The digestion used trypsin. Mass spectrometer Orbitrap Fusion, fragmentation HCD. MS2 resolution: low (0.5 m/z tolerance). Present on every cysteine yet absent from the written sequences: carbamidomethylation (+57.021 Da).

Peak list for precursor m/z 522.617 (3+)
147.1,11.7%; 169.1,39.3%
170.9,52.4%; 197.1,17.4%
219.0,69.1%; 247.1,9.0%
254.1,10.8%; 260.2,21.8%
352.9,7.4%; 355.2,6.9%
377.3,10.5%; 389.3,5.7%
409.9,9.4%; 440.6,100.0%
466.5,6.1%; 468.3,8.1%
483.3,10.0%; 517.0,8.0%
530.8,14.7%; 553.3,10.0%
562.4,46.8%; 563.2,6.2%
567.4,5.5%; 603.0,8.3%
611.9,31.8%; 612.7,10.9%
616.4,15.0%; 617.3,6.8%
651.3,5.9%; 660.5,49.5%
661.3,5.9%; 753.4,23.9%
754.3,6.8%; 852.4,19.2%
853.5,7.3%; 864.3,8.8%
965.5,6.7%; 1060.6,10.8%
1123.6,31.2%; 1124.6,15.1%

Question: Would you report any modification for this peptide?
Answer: No modifications to list.

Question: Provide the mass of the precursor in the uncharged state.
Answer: Result 1564.829 Da; calc: (m/z − 1.00728) × 3.

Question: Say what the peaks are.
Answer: [(147.1, "y1 +K"), (260.2, "y2 +L"), (389.3, "y3 +E"), (616.4, "y5 +NI"), (753.4, "y6 +H"), (377.3, "y6^2"), (852.4, "y7 +V"), (965.5, "y8 +I"), (483.3, "y8^2"), (1123.6, "y10 +GT"), (562.4, "y10^2"), (611.9, "y11^2 +V"), (660.5, "y12^2 +P"), (440.6, "y12^3"), (247.1, "b2 +DM"), (553.3, "y10-H2O^2"), (603.0, "y11-H2O^2"), (651.3, "y12-H2O^2"), (219.0, "a2"), (617.3, "y5 isotope"), (754.3, "y6 isotope"), (853.5, "y7 isotope"), (1124.6, "y10 isotope")]

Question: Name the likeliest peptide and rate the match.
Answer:
- DMPVGTIVHNIELK [0.99]

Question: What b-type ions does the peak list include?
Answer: b2.